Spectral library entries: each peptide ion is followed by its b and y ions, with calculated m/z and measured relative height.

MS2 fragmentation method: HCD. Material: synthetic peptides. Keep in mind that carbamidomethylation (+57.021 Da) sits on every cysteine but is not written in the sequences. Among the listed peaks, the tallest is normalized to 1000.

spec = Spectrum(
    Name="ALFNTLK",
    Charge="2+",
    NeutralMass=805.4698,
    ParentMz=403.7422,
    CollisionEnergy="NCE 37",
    ms2=[(147.113, 911, "y1"), (185.128, 453, "b2"), (260.197, 863, "y2"), (361.245, 717, "y3"), (475.287, 577, "y4"), (622.356, 1000, "y5"), (735.440, 71, "y6")]
)

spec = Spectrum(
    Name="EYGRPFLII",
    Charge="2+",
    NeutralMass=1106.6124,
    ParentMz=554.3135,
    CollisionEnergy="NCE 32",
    ms2=[(132.102, 301, "y1"), (245.186, 225, "y2"), (432.224, 63, "b7++"), (488.766, 38, "b8++"), (506.236, 91, "b4"), (750.357, 175, "b6"), (815.514, 186, "y7"), (863.441, 1000, "b7"), (976.525, 277, "b8"), (978.577, 21, "y8")]
)

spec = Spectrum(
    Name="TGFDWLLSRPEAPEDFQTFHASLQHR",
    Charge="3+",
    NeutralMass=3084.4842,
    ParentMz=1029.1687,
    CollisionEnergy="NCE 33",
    ms2=[(159.076, 93, "b2"), (175.119, 391, "y1"), (306.145, 92, "b3"), (312.178, 161, "y2"), (421.172, 329, "b4"), (424.728, 486, "y7++"), (440.236, 146, "y3"), (498.262, 150, "y8++"), (548.786, 150, "y9++"), (553.320, 113, "y4"), (607.251, 169, "b5"), (612.815, 49, "y10++"), (640.353, 574, "y5"), (686.349, 254, "y11++"), (687.346, 47, "b12++"), (711.390, 1000, "y6"), (720.335, 158, "b6"), (743.863, 99, "y12++"), (800.394, 26, "b14++"), (833.419, 47, "b7"), (848.449, 828, "y7"), (856.911, 151, "y14++"), (857.907, 62, "b15++"), (892.429, 72, "y15++"), (920.451, 25, "b8"), (995.517, 567, "y8"), (1005.477, 110, "y17++"), (1045.995, 30, "b18++"), (1076.552, 218, "b9"), (1083.527, 47, "y18++"), (1096.565, 442, "y9"), (1127.043, 173, "y19++"), (1183.585, 242, "y20++"), (1188.058, 52, "b20++"), (1223.577, 27, "b21++"), (1224.623, 150, "y10"), (1240.127, 193, "y21++"), (1302.648, 170, "b11"), (1333.167, 120, "y22++"), (1371.692, 144, "y11"), (1373.685, 255, "b12"), (1387.664, 58, "b24++"), (1390.681, 73, "y23++"), (1486.719, 38, "y12"), (1599.780, 47, "b14"), (1712.814, 36, "y14"), (1714.807, 195, "b15"), (1861.875, 41, "b16")]
)

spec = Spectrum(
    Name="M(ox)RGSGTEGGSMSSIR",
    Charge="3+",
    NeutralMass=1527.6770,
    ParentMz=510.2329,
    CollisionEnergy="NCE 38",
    ms2=[(175.119, 566, "y1"), (288.203, 70, "y2"), (368.158, 47, "b7++"), (375.235, 188, "y3"), (448.197, 108, "b4"), (462.267, 1000, "y4"), (505.219, 216, "b5"), (593.308, 418, "y5"), (606.266, 295, "b6"), (680.340, 268, "y6"), (735.309, 139, "b7"), (737.361, 273, "y7"), (794.383, 529, "y8"), (849.352, 57, "b9"), (923.425, 57, "y9"), (936.384, 56, "b10")]
)

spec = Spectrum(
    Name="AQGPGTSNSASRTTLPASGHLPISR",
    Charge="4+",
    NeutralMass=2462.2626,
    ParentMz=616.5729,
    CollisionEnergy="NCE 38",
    ms2=[(175.119, 352, "y1"), (200.103, 338, "b2"), (257.124, 110, "b3"), (262.151, 67, "y2"), (361.719, 55, "y6++"), (433.746, 96, "y8++"), (469.264, 54, "y9++"), (472.288, 1000, "y4"), (517.791, 267, "y10++"), (584.323, 40, "y17+++"), (585.372, 341, "y5"), (651.348, 77, "y19+++"), (685.031, 55, "y20+++"), (704.038, 50, "y21+++"), (722.431, 74, "y6"), (779.452, 111, "y7"), (796.947, 48, "y15++"), (832.466, 83, "y16++"), (866.484, 190, "y8"), (875.982, 87, "y17++"), (933.003, 130, "y18++"), (937.521, 118, "y9"), (976.519, 250, "y19++"), (1027.043, 47, "y20++"), (1034.574, 308, "y10"), (1055.554, 238, "y21++")]
)

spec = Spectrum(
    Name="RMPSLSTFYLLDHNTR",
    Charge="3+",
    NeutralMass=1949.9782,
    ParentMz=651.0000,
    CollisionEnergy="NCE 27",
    ms2=[(175.119, 140, "y1"), (264.138, 304, "y4++"), (321.651, 102, "y5++"), (378.193, 389, "y6++"), (387.202, 25, "b7++"), (390.210, 110, "y3"), (434.735, 198, "y7++"), (460.737, 101, "b8++"), (472.234, 57, "b4"), (516.267, 178, "y8++"), (527.268, 442, "y4"), (542.268, 169, "b9++"), (585.318, 109, "b5"), (589.801, 107, "y9++"), (598.810, 104, "b10++"), (640.325, 76, "y10++"), (642.295, 712, "y5"), (655.352, 57, "b11++"), (672.350, 97, "b6"), (683.841, 29, "y11++"), (740.383, 44, "y12++"), (755.379, 1000, "y6"), (773.397, 410, "b7"), (781.395, 54, "b13++"), (832.426, 81, "y14++"), (838.417, 50, "b14++"), (868.464, 453, "y7"), (888.941, 39, "b15++"), (897.946, 62, "y15++"), (920.466, 652, "b8"), (1031.527, 323, "y8"), (1083.529, 456, "b9"), (1178.595, 75, "y9"), (1196.613, 211, "b10"), (1309.697, 35, "b11"), (1424.724, 91, "b12")]
)

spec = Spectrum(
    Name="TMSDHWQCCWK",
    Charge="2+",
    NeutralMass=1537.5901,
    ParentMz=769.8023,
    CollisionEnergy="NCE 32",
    ms2=[(147.113, 414, "y1"), (233.095, 380, "b2"), (333.192, 328, "y2"), (493.223, 356, "y3"), (552.729, 760, "y7++"), (572.213, 401, "b5"), (653.253, 779, "y4"), (653.758, 1000, "y9++"), (781.312, 907, "y5"), (967.391, 880, "y6"), (1104.450, 377, "y7"), (1306.509, 405, "y9")]
)

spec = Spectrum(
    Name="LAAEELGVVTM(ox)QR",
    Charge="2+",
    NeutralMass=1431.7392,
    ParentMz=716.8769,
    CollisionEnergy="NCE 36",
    ms2=[(175.119, 164, "y1"), (185.128, 841, "b2"), (256.166, 397, "b3"), (303.178, 114, "y2"), (385.208, 168, "b4"), (450.213, 96, "y3"), (514.251, 130, "b5"), (551.261, 347, "y4"), (650.329, 517, "y5"), (660.335, 18, "y12++"), (684.356, 20, "b7"), (749.397, 206, "y6"), (806.419, 1000, "y7"), (919.503, 388, "y8"), (1048.546, 203, "y9"), (1177.588, 105, "y10"), (1248.625, 51, "y11")]
)

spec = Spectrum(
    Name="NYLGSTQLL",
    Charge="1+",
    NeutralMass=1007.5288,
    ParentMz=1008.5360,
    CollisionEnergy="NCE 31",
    ms2=[(132.102, 88, "y1"), (245.186, 84, "y2"), (278.114, 896, "b2"), (373.245, 95, "y3"), (391.198, 1000, "b3"), (448.219, 300, "b4"), (535.251, 122, "b5"), (636.299, 70, "b6"), (731.430, 66, "y7"), (764.357, 128, "b7"), (877.441, 86, "b8")]
)

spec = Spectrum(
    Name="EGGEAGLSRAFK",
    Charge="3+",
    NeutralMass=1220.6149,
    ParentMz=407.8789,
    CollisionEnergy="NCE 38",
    ms2=[(147.113, 550, "y1"), (183.113, 44, "y3++"), (187.071, 745, "b2"), (244.093, 229, "b3"), (294.181, 149, "y2"), (304.679, 166, "y5++"), (361.221, 187, "y6++"), (365.218, 48, "y3"), (389.732, 606, "y7++"), (425.251, 324, "y8++"), (521.319, 116, "y4"), (608.352, 1000, "y5"), (721.436, 283, "y6"), (778.457, 686, "y7"), (849.494, 231, "y8")]
)

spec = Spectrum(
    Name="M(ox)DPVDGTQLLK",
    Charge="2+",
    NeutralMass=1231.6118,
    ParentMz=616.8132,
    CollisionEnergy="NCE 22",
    ms2=[(147.113, 79, "y1"), (260.197, 44, "y2"), (263.070, 647, "b2"), (360.122, 29, "b3"), (459.191, 71, "b4"), (485.782, 715, "y9++"), (574.218, 92, "b5"), (659.409, 149, "y6"), (774.436, 238, "y7"), (873.504, 58, "y8"), (970.557, 1000, "y9"), (973.430, 19, "b9"), (1085.584, 23, "y10"), (1086.514, 61, "b10")]
)

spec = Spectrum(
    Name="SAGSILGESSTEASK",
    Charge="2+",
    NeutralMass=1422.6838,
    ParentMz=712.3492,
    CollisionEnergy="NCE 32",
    ms2=[(147.113, 25, "y1"), (159.076, 181, "b2"), (216.098, 124, "b3"), (234.145, 69, "y2"), (303.130, 244, "b4"), (305.182, 115, "y3"), (416.214, 132, "b5"), (434.225, 78, "y4"), (504.746, 15, "y10++"), (529.298, 23, "b6"), (535.272, 73, "y5"), (622.304, 87, "y6"), (709.336, 242, "y7"), (715.362, 7, "b8"), (838.379, 137, "y8"), (895.400, 1000, "y9"), (990.474, 68, "b11"), (1008.484, 938, "y10"), (1121.568, 114, "y11"), (1208.600, 30, "y12"), (1265.622, 58, "y13")]
)

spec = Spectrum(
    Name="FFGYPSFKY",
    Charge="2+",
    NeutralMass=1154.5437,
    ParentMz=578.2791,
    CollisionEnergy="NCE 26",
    ms2=[(182.081, 61, "y1"), (295.144, 548, "b2"), (310.176, 142, "y2"), (321.168, 28, "y5++"), (352.166, 504, "b3"), (402.700, 16, "y6++"), (457.245, 57, "y3"), (487.742, 3, "b8++"), (504.745, 60, "y8++"), (515.229, 81, "b4"), (544.277, 39, "y4"), (612.282, 8, "b5"), (641.329, 977, "y5"), (699.314, 16, "b6"), (804.393, 86, "y6"), (846.382, 20, "b7"), (861.414, 1000, "y7"), (974.477, 12, "b8"), (1008.483, 183, "y8")]
)